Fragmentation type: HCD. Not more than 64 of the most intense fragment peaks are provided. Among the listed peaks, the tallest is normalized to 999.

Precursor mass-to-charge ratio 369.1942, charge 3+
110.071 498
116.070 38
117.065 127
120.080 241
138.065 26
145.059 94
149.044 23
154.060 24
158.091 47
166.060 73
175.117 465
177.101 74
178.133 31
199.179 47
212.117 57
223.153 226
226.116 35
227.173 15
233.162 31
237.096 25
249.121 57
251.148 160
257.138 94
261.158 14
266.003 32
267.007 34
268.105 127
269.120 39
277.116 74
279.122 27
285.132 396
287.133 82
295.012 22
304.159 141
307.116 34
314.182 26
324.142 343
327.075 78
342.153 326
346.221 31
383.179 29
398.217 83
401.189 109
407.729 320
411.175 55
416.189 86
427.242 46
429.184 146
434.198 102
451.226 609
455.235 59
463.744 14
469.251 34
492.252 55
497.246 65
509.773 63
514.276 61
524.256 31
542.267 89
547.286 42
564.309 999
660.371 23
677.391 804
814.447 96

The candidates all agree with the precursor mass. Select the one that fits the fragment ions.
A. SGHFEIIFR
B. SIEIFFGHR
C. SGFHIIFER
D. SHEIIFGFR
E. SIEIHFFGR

Chosen: C (SGFHIIFER).

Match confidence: secure
Explained peaks: 110.071 immonium H, 117.065 a(2), 120.080 immonium F, 145.059 b(2), 158.091 y(1)-NH3, 175.117 y(1), 199.179 int II-CO, 223.153 int HI-CO, 226.116 y(3) 2+, 227.173 int II, 233.162 int IF-CO, 249.121 int FE-CO, 251.148 int HI, 257.138 int FH-CO, 261.158 int IF, 277.116 int FE, 285.132 int FH, 287.133 y(2)-NH3, 304.159 y(2), 342.153 int GFH, 398.217 int FHI, 401.189 a(4), 407.729 y(6) 2+, 411.175 b(4)-H2O, 429.184 b(4), 434.198 y(3)-NH3, 451.226 y(3), 455.235 int GFHI, 509.773 y(8) 2+, 514.276 a(5), 524.256 b(5)-H2O, 542.267 b(5), 547.286 y(4)-NH3, 564.309 y(4), 660.371 y(5)-NH3, 677.391 y(5), 814.447 y(6)